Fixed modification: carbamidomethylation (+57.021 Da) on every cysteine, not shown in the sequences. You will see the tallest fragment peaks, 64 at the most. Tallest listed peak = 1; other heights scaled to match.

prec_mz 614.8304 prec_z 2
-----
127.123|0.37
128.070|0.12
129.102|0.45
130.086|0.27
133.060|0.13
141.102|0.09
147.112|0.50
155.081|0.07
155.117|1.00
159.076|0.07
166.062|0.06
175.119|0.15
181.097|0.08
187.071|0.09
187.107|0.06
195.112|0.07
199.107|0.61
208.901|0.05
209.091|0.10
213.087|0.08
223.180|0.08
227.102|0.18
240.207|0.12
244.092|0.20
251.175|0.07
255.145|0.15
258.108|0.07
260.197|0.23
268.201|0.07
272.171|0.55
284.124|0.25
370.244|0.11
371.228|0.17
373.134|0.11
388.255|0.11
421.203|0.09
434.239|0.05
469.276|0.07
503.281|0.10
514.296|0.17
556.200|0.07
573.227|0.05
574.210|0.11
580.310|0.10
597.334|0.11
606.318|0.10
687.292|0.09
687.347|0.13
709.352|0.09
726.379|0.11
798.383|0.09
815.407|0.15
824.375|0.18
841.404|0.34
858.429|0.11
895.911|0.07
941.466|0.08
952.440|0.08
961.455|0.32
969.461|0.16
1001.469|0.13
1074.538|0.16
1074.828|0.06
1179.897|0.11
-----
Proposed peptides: {"(+26)-KLGGSQEDQIK": "very likely"}
Modified residues: an acetaldehyde adduct on the N-terminus
Calculated mass: 1227.6459 Da
Intensity explained: 57%
Cleavages seen: 8 of 10
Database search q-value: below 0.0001
Peak annotations:
m/z 155.117: b1
m/z 147.112: y1
m/z 129.102: y1-H2O
m/z 127.123: a1
m/z 841.404: b8
m/z 961.455: y9
m/z 130.086: y1-NH3
m/z 260.197: y2
m/z 244.092: int DQ
m/z 824.375: b8-NH3
m/z 371.228: y3-NH3
m/z 1074.538: y10
m/z 969.461: b9
m/z 240.207: a2
m/z 597.334: b6
m/z 370.244: y3-H2O
m/z 726.379: b7
m/z 388.255: y3
m/z 373.134: int QED
m/z 580.310: b6-NH3
m/z 503.281: y4
m/z 606.318: p-NH3²⁺
m/z 709.352: b7-NH3
m/z 421.203: b8²⁺
m/z 941.466: a9
m/z 952.440: b9-NH3
m/z 268.201: b2
m/z 469.276: b5
m/z 258.108: int QE
m/z 251.175: b2-NH3

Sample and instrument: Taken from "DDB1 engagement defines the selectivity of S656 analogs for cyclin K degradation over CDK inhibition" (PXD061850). Sample organism: Homo sapiens. The sample: strain: OCI-AML5; material: cells. The protease here was trypsin. Peptides were fragmented with HCD and the spectra were recorded on Q Exactive HF.